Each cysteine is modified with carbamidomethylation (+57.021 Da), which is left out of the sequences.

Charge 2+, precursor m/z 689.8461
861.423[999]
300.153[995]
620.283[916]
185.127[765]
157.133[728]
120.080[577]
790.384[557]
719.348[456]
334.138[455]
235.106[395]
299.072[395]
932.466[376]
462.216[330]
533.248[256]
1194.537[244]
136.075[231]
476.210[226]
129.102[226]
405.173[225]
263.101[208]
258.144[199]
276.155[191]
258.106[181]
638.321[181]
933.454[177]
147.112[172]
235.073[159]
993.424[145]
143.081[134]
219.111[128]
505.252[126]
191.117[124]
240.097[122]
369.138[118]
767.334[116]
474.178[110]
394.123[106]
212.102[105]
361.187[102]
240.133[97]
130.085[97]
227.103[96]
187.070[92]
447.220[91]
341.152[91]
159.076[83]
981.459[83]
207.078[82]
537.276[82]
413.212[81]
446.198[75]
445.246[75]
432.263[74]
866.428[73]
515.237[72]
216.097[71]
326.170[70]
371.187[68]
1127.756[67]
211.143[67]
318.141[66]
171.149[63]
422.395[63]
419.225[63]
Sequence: LADFAAAVSAGEEK, probability 0.99
Modifications: none | Molecular formula: C60H95N15O22 | Precursor error: +0.0 ppm | Share of listed intensity explained: 74% | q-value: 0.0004 | Source protein: Lon protease homolog, mitochondrial (PIM1, A0AAV5QSQ4) | Position in protein: 464-477
Fragment ions: Imm-F = 120.080, y1-H2O = 129.102, y1-NH3 = 130.085, int. AA = 143.081, y1 = 147.112, a2 = 157.133, int. SA = 159.076, b2 = 185.127, int. AD = 187.070, int. FA-CO = 191.117, int. SAG = 216.097, int. FA = 219.111, int. DF-CO = 235.106, int. AGE-H2O = 240.097, int. AGE = 258.106, y2-H2O = 258.144, int. DF = 263.101, y2 = 276.155, b3 = 300.153, int. ADF = 334.138, int. ADFA = 405.173, a4 = 419.225, b4 = 447.220, y4 = 462.216, y5-H2O = 515.237, y5 = 533.248, y6 = 620.283, y7 = 719.348, y8 = 790.384, y9 = 861.423, y10 = 932.466, y12 = 1194.537

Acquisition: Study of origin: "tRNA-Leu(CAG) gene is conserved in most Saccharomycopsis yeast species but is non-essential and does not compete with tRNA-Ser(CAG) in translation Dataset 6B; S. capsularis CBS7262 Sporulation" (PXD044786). The sample was taken from Saccharomycopsis capsularis. Cells scraped from YM agar after 24 days at 25°C; PreOmics iST lysis and LysC/trypsin digestion, with or without iST pseudo-fractionation; nanoLC C18 with 60 or 180 min gradient; Q Exactive DDA top-12 HCD. Sample details: strain: CBS7262; material: cells; treatment: sporulation conditions; medium: YM agar; time: 24 days at 25°C. Digest: trypsin. Mass spectrometer used: Q Exactive. Peaks come from MaxQuant's processed lists, in which most multiply charged fragments are given as 1+.